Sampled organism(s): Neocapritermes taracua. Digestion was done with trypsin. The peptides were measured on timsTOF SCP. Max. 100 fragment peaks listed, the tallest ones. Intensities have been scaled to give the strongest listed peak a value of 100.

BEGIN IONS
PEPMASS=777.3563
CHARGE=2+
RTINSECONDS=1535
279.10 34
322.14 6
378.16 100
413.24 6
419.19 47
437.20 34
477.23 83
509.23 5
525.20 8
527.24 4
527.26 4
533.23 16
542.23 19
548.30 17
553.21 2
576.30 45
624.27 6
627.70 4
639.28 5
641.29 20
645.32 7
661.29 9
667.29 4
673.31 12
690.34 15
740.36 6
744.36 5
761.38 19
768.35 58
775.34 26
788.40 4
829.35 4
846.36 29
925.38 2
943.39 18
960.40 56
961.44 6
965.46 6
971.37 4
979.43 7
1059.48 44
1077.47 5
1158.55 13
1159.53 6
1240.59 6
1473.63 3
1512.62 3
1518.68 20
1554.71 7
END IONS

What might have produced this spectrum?
YDVVVNANQNPGTY
Probability correct: 99%

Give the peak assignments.
279.10 b2+, 322.14 y3-H2O+, 378.16 b3+, 413.24 internal-DVVV, 419.19 y4-H2O+, 437.20 y4+, 477.23 b4+, 533.23 y5-H2O+, 576.30 b5+, 661.29 y6-H2O+, 673.31 b6-NH3+, 690.34 b6+, 744.36 b7-NH3+, 761.38 b7+, 768.35 prec-H2O++, 775.34 y7-H2O+, 846.36 y8-H2O+, 960.40 y9-H2O+, 1059.48 y10-H2O+, 1158.55 y11-H2O+, 1159.53 y11-NH3+

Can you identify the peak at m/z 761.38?
mz=761.38; ion=b7+; description=the first 7 residues (YDVVVNA), charge 1+

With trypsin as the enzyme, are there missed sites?
Zero missed sites.

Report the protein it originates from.
Laccase BP76 (A0A0S3AND7), residues 332 to 345.